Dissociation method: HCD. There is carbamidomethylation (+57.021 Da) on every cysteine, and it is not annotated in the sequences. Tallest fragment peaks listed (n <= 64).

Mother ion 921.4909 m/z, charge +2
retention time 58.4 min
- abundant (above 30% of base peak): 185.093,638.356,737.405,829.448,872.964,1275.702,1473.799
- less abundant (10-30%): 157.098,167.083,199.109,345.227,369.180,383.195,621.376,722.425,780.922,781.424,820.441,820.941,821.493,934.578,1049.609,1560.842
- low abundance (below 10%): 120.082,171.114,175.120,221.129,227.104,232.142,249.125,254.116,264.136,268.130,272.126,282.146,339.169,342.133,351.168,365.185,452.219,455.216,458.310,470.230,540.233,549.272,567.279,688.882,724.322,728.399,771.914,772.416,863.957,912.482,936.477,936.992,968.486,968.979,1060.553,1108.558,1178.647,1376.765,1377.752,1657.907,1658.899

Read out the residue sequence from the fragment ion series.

Precursor at m/z 921.4909 and 2+, hence neutral mass 1840.967 Da.

Beginning at water plus a proton (19.018), read the y ions from the C-terminus:
y1 175.120: +156.102 = R
y2 232.142: +57.022 = G
y3 345.227: +113.085 = L/I
y4 458.310: +113.083 = L/I
y5 621.376: +163.066 = Y
y6 722.425: +101.049 = T
y7 821.493: +99.068 = V
y8 934.578: +113.085 = L/I
y9 1049.609: +115.031 = D
y10 1178.647: +129.038 = E
y11 1275.702: +97.055 = P
y13 1473.799: +198.097 = a mass that would fit P + T
y14 1560.842: +87.043 = S
The whole peptide (MH+) lies 281.13 above the last y ion, matching an open gap

Starting from a proton (1.007), the b series reads from the N-terminus:
b2 185.093: +184.086 = a mass that would fit P + S
b3 282.146: +97.053 = P
b4 369.180: +87.034 = S
b6 567.279: +198.099 = a mass that would fit P + T

Putting the steps together: [gap 184.086]PS[gap 198.099]PEDLVTYLLGR. This is not a full sequence. I and L are not distinguished.

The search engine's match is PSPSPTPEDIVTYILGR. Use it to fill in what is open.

184.086: PS, 184.085 by calculation
198.099: PT, 198.100 by calculation
Whole peptide: calculated 1840.957 Da, measured 1840.967.

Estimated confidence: very strong, 99%
Peak identities: 157.098 a2, 167.083 b2-18, 171.114 LG internal, 175.120 y1, 185.093 b2, 199.109 PT internal, 227.104 PE internal, 232.142 y2, 254.116 SPS-18 internal, 264.136 b3-18, 272.126 SPS internal, 282.146 b3, 342.133 PED internal, 345.227 y3, 351.168 b4-18, 369.180 b4, 383.195 PSPT internal, 455.216 PEDI internal, 458.310 y4, 540.233 PTPED internal, 549.272 b6-18, 567.279 b6, 621.376 y5, 638.356 y11(2+), 688.882 y12(2+), 722.425 y6, 728.399 y13-18(2+), 737.405 y13(2+), 771.914 y14-18(2+), 772.416 y14-17(2+), 780.922 y14(2+), 781.424 y14(2+) iso1, 820.441 y15-18(2+), 820.941 y15-17(2+), 821.493 y7, 829.448 y15(2+), 863.957 y16-18(2+), 872.964 y16(2+), 912.482 precursor-18(2+), 934.578 y8, 1049.609 y9, 1178.647 y10, 1275.702 y11, 1473.799 y13, 1560.842 y14